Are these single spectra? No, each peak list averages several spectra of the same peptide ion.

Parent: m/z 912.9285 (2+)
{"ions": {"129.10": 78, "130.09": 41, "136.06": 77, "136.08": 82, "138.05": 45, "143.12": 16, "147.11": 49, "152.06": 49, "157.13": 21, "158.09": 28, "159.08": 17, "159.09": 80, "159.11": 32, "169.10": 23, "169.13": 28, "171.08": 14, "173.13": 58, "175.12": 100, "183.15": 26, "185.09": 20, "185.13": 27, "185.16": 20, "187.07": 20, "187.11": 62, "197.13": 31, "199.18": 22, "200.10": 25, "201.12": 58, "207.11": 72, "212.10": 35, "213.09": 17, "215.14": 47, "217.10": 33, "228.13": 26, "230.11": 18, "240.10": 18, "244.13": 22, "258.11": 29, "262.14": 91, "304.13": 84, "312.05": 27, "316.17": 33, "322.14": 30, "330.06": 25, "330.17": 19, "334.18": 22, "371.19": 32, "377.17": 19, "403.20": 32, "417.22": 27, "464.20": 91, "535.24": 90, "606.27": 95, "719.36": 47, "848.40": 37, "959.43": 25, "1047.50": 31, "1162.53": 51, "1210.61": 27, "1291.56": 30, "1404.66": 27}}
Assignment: VSFSLEDAQELAASDDK
Confidence: 0.99
Modified residues: none; Formula: C77H121N19O32; Monoisotopic mass: 1823.8425 Da; Cleavages seen: 14 of 16; Order not fixed by the main ion series: V1-S2, A8-Q9
Peak annotations: 129.10 [y1-H2O], 130.09 [y1-NH3], 147.11 [y1], 159.11 [a2], 169.10 [b2-H2O], 187.11 [b2], 212.10 [AAS-H2O internal], 230.11 [AAS internal], 244.13 [y2-H2O], 262.14 [y2], 304.13 [SFS-H2O internal], 316.17 [b3-H2O], 322.14 [SFS internal], 334.18 [b3], 371.19 [QEL internal], 377.17 [y3], 403.20 [b4-H2O], 464.20 [y4], 535.24 [y5], 606.27 [y6], 719.36 [y7], 848.40 [y8], 1047.50 [y10], 1162.53 [y11], 1291.56 [y12], 1404.66 [y13]

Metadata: Material from Escherichia coli was analysed. Fragmented using HCD.